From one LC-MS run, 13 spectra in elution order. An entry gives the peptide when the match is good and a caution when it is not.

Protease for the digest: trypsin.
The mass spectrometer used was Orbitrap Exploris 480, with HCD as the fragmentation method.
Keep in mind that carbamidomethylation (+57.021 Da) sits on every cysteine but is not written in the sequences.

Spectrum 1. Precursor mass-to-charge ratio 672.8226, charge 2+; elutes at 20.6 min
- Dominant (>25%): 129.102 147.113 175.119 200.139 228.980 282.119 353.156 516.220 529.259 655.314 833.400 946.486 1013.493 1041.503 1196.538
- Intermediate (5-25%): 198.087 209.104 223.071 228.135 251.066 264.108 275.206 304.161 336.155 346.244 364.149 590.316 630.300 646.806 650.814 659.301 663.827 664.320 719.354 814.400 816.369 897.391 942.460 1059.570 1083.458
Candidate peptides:
1) TADREIPEEER	0.90
Modifications: none
Calculated monoisotopic mass: 1343.6317 Da
Precursor mass error: -0.8 ppm
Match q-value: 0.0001
Ions assigned:
175.119  y1
304.161  y2
529.259  y8^2
659.301  y5
663.827  prec-H2O^2
664.320  prec-NH3^2
1013.493  a9
1041.503  b9

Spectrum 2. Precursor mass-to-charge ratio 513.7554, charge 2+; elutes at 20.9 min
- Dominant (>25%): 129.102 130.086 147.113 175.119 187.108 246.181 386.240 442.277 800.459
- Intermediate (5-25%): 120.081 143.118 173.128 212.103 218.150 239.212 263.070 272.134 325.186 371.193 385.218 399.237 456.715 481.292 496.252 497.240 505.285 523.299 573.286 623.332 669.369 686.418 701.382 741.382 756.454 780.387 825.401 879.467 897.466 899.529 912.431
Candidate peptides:
1) M(ox)DLQHPAAK	0.99
Modifications: oxidation on M1
Calculated monoisotopic mass: 1025.4964 Da
Precursor mass error: -0.2 ppm
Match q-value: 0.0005
Ions assigned:
129.102  y1-H2O
130.086  y1-NH3
147.113  y1
218.150  y2
263.070  b2
386.240  y4
523.299  y5
879.467  y8

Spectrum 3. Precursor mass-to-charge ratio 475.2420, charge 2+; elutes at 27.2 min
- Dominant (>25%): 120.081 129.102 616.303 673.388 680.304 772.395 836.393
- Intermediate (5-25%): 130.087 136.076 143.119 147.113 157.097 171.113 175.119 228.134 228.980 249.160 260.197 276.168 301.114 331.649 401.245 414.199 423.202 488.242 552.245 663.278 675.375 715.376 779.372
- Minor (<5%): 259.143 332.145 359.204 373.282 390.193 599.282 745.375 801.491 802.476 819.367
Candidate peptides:
1) IGVQEM(ox)TR	0.99
Modifications: oxidation on M6
Calculated monoisotopic mass: 948.4699 Da
Precursor mass error: -0.4 ppm
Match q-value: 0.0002
Ions assigned:
143.119  a2
171.113  b2
175.119  y1
259.143  y2-NH3
276.168  y2
331.649  y5-H2O^2
332.145  y5-NH3^2
359.204  y3-CH4SO
390.193  y6^2
414.199  int GVQE
423.202  y3
552.245  y4
616.303  y5-CH4SO
663.278  y5-NH3
680.304  y5
715.376  y6-CH4SO
772.395  y7-CH4SO
779.372  y6
819.367  y7-NH3
836.393  y7

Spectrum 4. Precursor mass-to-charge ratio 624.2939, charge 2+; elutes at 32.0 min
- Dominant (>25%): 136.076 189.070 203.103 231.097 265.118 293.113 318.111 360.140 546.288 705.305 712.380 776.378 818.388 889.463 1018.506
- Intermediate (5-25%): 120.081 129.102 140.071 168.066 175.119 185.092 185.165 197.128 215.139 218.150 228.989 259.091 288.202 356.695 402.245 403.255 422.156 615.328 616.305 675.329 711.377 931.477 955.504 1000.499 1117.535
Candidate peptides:
1) FPM(ox)WHQMVR	0.45
2) FPMWHQM(ox)VR	0.15
Same sequence; the site is what is uncertain.
Ions assigned, taking the likeliest candidate:
120.081  imm(F)
175.119  y1
Probably co-isolated: MGEIINEEDAK/2 at m/z 624.79, with b2 189.070, y2 218.150, b3 318.111, y6 705.305, y7 818.388, y8 931.477, y10 1117.535

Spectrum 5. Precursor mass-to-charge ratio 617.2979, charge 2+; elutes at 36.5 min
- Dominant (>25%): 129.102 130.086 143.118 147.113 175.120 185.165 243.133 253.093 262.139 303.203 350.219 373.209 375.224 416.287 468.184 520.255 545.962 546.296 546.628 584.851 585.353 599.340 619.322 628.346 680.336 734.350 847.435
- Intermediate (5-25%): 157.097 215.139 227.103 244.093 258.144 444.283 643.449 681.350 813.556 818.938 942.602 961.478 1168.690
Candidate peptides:
1) TGNNLDVMVDR	0.99
Modifications: none
Calculated monoisotopic mass: 1232.5819 Da
Precursor mass error: -0.6 ppm
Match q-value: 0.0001
Ions assigned:
175.120  y1
520.255  y4
619.322  y5
734.350  y6
847.435  y7
961.478  y8

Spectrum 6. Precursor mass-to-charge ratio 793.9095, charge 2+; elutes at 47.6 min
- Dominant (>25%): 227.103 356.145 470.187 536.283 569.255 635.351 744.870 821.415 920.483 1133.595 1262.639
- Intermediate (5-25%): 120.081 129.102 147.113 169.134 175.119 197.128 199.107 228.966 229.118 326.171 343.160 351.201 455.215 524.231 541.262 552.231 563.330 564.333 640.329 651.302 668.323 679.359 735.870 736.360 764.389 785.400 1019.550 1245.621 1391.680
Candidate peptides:
1) RQDLQEVAEELTR	0.60
Ions assigned:
175.119  y1
785.400  prec-NH3^2
Probably co-isolated: VPEENVVGEVGQGFK/2 at m/z 794.40, with y1 147.113, b2 197.128, b3 326.171, y3 351.201, b4 455.215, y5 536.283, b5 569.255, y6 635.351, b6 668.323, y7 764.389, y8 821.415, y9 920.483, y10 1019.550, y11 1133.595, y12 1262.639, y13 1391.680

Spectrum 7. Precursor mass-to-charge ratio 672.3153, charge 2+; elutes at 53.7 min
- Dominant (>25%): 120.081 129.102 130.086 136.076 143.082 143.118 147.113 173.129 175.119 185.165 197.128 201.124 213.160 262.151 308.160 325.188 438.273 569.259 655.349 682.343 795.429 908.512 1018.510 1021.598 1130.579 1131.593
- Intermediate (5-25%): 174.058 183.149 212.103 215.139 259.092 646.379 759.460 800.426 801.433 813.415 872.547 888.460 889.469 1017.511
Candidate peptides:
1) (ac)-MEEIVKDYM(ox)K	0.50
2) (ac)-M(ox)EEIVKDYMK	0.10
Same sequence; the site is what is uncertain.
Ions assigned, taking the likeliest candidate:
129.102  y1-H2O
130.086  y1-NH3
136.076  imm(Y)
147.113  y1
174.058  b1

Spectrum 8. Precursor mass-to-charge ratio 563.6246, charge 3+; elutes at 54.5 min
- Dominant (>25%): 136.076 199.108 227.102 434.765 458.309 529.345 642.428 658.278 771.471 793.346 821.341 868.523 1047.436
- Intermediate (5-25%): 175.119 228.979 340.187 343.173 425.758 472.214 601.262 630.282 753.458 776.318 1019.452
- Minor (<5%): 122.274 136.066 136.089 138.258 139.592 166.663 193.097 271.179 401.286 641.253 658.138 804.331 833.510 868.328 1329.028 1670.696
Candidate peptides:
1) RADEEGYPEIAGLLR	0.99
Modifications: none
Calculated monoisotopic mass: 1687.8529 Da
Precursor mass error: -0.6 ppm
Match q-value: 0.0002
Ions assigned:
136.076  imm(Y)
136.089  y2-NH3^2
175.119  y1
199.108  int PE-CO
227.102  int PE
271.179  y2-NH3
340.187  int PEI
343.173  b3
401.286  y3
425.758  y8-H2O^2
434.765  y8^2
458.309  y4
472.214  b4
529.345  y5
601.262  b5
630.282  a6
641.253  b6-NH3
642.428  y6
658.278  b6
753.458  y7-H2O
771.471  y7
793.346  a7
821.341  b7
868.523  y8
1047.436  b9

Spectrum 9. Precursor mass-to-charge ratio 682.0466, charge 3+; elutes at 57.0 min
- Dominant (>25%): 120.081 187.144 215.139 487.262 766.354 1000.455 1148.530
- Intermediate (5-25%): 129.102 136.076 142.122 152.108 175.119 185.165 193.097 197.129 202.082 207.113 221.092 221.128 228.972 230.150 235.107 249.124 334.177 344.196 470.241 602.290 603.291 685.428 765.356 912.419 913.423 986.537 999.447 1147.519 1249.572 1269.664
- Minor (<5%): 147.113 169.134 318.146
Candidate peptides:
1) GYLVITKPWPGM(ox)PLTINK	0.90
Modifications: oxidation on M12
Calculated monoisotopic mass: 2043.1227 Da
Precursor mass error: -2.3 ppm
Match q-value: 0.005
Ions assigned:
129.102  y1-H2O
136.076  imm(Y)
147.113  y1
193.097  a2
221.092  b2
334.177  b3
685.428  y6
986.537  y9
1269.664  y11
Probably co-isolated: LTFSFYDPNTR/2 at m/z 680.83, with y1 175.119, b2 215.139, y4 487.262, y5 602.290, y6 765.356, y7 912.419

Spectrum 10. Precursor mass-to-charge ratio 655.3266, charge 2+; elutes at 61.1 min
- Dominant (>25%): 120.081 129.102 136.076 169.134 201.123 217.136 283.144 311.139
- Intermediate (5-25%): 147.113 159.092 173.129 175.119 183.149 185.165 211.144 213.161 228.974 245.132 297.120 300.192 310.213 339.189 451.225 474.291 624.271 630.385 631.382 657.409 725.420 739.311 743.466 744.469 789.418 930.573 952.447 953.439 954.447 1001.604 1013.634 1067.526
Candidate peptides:
1) LMITLDGDFER	0.90
Modifications: none
Calculated monoisotopic mass: 1308.6384 Da
Precursor mass error: +0.2 ppm
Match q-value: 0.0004
Ions assigned:
120.081  imm(F)
175.119  y1
217.136  a2
245.132  b2
451.225  y3
952.447  y8

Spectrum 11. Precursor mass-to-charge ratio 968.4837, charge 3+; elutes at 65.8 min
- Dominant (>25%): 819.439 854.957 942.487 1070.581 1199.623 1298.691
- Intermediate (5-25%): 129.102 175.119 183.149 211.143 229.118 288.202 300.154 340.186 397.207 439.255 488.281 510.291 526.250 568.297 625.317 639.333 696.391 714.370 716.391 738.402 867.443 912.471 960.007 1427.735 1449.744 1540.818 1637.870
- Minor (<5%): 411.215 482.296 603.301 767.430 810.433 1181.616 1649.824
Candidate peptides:
1) SGVILDDRAPYEAVLVHGFM(ox)LDEQGR	0.45
2) LPEECHTLLDKFGVKDSNLTDSDLR selected as M+1	0.05
More than one sequence is compatible with the scan.
Ions assigned, taking the likeliest candidate:
175.119  y1

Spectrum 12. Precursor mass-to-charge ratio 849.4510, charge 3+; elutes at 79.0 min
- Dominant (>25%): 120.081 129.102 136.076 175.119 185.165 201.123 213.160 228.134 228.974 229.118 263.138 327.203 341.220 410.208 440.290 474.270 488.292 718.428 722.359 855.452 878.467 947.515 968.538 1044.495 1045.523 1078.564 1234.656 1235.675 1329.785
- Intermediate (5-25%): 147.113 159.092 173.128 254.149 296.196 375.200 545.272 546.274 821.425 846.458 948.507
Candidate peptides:
1) VLDGSIVVVDSVEGVMTQTETVLR	0.90
Modifications: none
Calculated monoisotopic mass: 2545.3309 Da
Precursor mass error: +0.1 ppm
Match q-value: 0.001
Ions assigned:
175.119  y1
185.165  a2
213.160  b2
474.270  y8^2
846.458  y7
947.515  y8
1078.564  y9
1234.656  y11

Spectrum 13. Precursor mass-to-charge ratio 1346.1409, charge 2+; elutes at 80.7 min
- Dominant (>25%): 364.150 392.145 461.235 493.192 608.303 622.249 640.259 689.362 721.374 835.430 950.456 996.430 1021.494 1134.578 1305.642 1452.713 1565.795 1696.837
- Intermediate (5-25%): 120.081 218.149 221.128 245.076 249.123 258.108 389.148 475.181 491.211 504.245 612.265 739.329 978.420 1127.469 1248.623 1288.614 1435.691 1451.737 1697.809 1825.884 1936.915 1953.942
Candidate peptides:
1) TFDEFVQEMIFGNLANNIFNEAK	0.99
Modifications: none
Calculated monoisotopic mass: 2690.2687 Da
Precursor mass error: -0.5 ppm
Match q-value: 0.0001
Ions assigned:
120.081  imm(F)
218.149  y2
221.128  a2
245.076  int DE
249.123  b2
258.108  int QE
364.150  b3
389.148  int QEM
392.145  int FDE
461.235  y4
475.181  b4-H2O
491.211  int DEFV
493.192  b4
504.245  int EFVQ
608.303  y5
612.265  a5
622.249  b5-H2O
640.259  b5
739.329  b6
835.430  y7
978.420  b8-H2O
996.430  b8
1127.469  b9
1451.737  y13